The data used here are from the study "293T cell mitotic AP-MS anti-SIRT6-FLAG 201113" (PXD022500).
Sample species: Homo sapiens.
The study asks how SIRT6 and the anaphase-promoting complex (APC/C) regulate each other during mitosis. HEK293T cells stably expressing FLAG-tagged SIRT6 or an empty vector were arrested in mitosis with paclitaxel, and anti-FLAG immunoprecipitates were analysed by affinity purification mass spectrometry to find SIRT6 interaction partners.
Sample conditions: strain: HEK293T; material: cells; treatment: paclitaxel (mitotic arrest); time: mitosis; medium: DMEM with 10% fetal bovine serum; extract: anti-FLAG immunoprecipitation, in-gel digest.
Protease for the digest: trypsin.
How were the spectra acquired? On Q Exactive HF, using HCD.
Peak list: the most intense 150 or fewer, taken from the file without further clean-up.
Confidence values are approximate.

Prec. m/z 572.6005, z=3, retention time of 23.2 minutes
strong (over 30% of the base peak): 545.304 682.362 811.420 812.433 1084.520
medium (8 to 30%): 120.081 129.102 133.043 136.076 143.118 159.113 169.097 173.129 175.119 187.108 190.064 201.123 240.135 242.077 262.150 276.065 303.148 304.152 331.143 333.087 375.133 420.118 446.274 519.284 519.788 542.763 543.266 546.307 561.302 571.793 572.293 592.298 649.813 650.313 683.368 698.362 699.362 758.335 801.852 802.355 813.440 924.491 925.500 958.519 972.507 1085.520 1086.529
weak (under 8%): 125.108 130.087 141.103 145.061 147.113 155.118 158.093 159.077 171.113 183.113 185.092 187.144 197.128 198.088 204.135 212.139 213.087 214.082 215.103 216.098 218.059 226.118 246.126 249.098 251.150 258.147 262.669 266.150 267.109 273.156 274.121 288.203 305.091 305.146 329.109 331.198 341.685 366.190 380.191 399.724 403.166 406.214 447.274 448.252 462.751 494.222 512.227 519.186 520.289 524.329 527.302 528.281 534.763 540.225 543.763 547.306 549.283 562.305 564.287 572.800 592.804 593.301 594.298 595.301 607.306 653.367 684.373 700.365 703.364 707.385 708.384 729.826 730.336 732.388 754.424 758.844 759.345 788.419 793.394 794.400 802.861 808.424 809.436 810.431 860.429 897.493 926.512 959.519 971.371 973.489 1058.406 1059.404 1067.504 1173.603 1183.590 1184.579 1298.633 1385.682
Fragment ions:
m/z 175.119: y1
m/z 262.150: y2
m/z 448.252: y4
m/z 545.304: y5
m/z 273.156: y5++
m/z 682.362: y6
m/z 341.685: y6++
m/z 924.491: y8
m/z 462.751: y8++
m/z 1084.520: y9
m/z 542.763: y9++
m/z 1183.590: y10
m/z 592.298: y10++
m/z 649.813: y11++
m/z 729.826: y12++
m/z 758.335: y13++
m/z 801.852: y14++
m/z 201.123: b2
m/z 258.147: b3
m/z 158.093: y1-NH3
m/z 528.281: y5-NH3
m/z 793.394: y7-H2O
m/z 1067.504: y9-NH3
m/z 183.113: b2-H2O
m/z 240.135: b3-H2O
m/z 173.129: a2
m/z 145.061: int. SG
m/z 159.113: int. SV-CO
m/z 169.097: int. SV-H2O
m/z 185.092: int. PS
m/z 187.108: int. SV
m/z 190.064: int. GC[Carbamidomethyl]-CO
m/z 215.103: int. DV
m/z 218.059: int. GC[Carbamidomethyl]
m/z 246.126: int. C[Carbamidomethyl]L-CO
m/z 249.098: int. EH-H2O
m/z 267.109: int. EH
m/z 274.121: int. C[Carbamidomethyl]L
m/z 276.065: int. C[Carbamidomethyl]D
m/z 305.091: int. SGC[Carbamidomethyl]
m/z 333.087: int. GC[Carbamidomethyl]D
m/z 375.133: int. C[Carbamidomethyl]DV
m/z 380.191: int. LEH
m/z 403.166: int. C[Carbamidomethyl]LE
m/z 420.118: int. SGC[Carbamidomethyl]D
m/z 540.225: int. C[Carbamidomethyl]LEH
m/z 133.043: C(cam) immonium
m/z 543.266: y9++ 13C
m/z 543.763: y9++ 13C2
m/z 546.307: y5 13C
m/z 547.306: y5 13C2
m/z 592.804: y10++ 13C
m/z 593.301: y10++ 13C2
m/z 650.313: y11++ 13C
m/z 683.368: y6 13C
m/z 684.373: y6 13C2
m/z 758.844: y13++ 13C
m/z 759.345: y13++ 13C2
m/z 794.400: y7-H2O 13C
m/z 802.355: y14++ 13C
m/z 802.861: y14++ 13C2
m/z 925.500: y8 13C
m/z 1085.520: y9 13C
m/z 1086.529: y9 13C2
Possible sequences:
* LSGC[Carbamidomethyl]DVC[Carbamidomethyl]LEHPSVSR, probability 99%
Modifications: carbamidomethylation on C4 and carbamidomethylation on C7 | Molecular formula: C69H114N22O25S2 | Protein match: Kanadaptin (SLC4A1AP, Q9BWU0) | Observed mass: 1714.780 Da